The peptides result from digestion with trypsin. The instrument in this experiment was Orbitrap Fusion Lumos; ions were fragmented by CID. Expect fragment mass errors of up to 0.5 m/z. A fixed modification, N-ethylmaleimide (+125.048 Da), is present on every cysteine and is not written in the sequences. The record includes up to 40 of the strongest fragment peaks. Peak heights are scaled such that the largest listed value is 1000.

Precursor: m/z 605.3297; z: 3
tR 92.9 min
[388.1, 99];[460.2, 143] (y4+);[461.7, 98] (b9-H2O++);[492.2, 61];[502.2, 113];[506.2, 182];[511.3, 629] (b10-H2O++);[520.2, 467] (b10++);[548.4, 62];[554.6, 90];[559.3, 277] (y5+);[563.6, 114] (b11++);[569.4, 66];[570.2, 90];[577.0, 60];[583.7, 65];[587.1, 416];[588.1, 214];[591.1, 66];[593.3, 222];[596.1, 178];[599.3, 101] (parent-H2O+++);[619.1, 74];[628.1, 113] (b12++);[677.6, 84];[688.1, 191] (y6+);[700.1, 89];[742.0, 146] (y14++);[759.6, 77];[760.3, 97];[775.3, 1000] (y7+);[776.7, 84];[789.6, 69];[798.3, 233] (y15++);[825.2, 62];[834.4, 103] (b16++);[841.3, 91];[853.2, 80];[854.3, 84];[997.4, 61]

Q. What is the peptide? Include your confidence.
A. {"SMLAHVLTSVSEVEIAK": 0.99}

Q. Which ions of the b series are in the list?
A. b10, b11, b12 and b16.

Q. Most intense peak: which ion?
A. m/z 775.3 corresponds to y7+, i.e. the last 7 residues (SEVEIAK), charge 1+.

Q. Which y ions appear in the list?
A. y4, y5, y6, y7, y14 and y15.

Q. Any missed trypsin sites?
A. None were missed.